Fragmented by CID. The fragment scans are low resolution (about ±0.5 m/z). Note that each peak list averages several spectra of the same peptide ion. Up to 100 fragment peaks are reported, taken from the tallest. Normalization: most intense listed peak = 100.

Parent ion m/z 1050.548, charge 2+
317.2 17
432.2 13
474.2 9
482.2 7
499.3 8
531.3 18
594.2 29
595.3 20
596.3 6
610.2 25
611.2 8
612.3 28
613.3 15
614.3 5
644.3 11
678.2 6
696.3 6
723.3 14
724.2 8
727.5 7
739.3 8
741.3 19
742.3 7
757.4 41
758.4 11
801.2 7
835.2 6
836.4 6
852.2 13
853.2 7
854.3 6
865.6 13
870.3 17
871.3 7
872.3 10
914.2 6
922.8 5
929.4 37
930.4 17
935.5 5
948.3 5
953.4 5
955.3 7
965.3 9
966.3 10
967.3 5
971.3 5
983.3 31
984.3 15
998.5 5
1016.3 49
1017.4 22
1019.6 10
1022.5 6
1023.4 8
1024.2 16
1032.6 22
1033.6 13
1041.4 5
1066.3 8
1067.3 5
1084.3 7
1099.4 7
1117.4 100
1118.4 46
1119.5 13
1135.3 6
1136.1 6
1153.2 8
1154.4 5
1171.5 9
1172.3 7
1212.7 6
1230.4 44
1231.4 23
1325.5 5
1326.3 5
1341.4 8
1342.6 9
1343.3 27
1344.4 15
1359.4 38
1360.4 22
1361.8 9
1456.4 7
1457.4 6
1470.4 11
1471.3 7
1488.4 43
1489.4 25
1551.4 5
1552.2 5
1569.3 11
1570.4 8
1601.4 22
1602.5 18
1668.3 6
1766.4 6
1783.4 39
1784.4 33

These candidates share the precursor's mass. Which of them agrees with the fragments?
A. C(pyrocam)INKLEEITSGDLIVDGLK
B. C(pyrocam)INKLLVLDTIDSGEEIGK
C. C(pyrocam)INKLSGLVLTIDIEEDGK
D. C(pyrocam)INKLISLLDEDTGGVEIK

The answer is A, C(pyrocam)INKLEEITSGDLIVDGLK. Matched b and y ion counts: 29 for A, 11 for B, 10 for C and 10 for D.

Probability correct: 0.99
Peaks accounted for: y3 317.2, y4 432.2, y5 531.3, b5-H2O 594.2, b5 612.3, b5+i 613.3, y6 644.3, b6-H2O 723.3, y7-H2O 739.3, b6 741.3, b6+i 742.3, y7 757.4, y7+i 758.4, y15²⁺ 801.2, b7-H2O 852.2, y16²⁺ 865.6, b7 870.3, b7+i 871.3, y8 872.3, y9 929.4, y9+i 930.4, a8 955.3, b8-H2O 965.3, b8-NH3 966.3, b8-NH3+i 967.3, b8 983.3, b8+i 984.3, y10 1016.3, y10+i 1017.4, parent-H2O²⁺ 1041.4, b9-H2O 1066.3, b9 1084.3, y11-H2O 1099.4, y11 1117.4, y11+i 1118.4, b10-H2O 1153.2, b10 1171.5, b10+i 1172.3, y12 1230.4, y12+i 1231.4, b12-H2O 1325.5, b12 1343.3, b12+i 1344.4, y13 1359.4, y13+i 1360.4, b13 1456.4, b13+i 1457.4, y14 1488.4, y14+i 1489.4, y15 1601.4, y15+i 1602.5, b16 1783.4, b16+i 1784.4